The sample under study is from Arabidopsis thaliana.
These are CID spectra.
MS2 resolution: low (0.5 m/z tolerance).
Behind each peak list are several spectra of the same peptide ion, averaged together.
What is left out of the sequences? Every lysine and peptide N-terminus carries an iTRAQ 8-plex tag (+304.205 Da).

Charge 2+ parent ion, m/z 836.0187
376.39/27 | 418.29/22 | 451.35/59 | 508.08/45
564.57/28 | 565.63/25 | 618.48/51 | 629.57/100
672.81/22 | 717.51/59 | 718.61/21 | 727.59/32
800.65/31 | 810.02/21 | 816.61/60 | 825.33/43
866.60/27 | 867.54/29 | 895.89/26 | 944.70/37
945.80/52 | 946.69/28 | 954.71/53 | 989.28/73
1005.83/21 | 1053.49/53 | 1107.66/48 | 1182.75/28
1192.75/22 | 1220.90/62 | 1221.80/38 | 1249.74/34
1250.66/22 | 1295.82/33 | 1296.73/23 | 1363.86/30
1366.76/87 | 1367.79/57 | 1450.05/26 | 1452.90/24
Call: ALEVVQYIK
Confidence in the match: more likely than not, 80%
Alternatives: ALEVVQYLK (less likely, 20%)
Assigned peaks under the best match: b1 at 376.39 | y1 at 451.35 | y2 at 564.57 | b3 at 618.48 | b4 at 717.51 | b4 M+1 at 718.61 | y3 at 727.59 | b5 at 816.61 | b6 at 944.70 | y5 at 954.71 | b7 at 1107.66 | y7 at 1182.75 | b8 at 1220.90 | b8 M+1 at 1221.80 | y8 at 1295.82 | y8 M+1 at 1296.73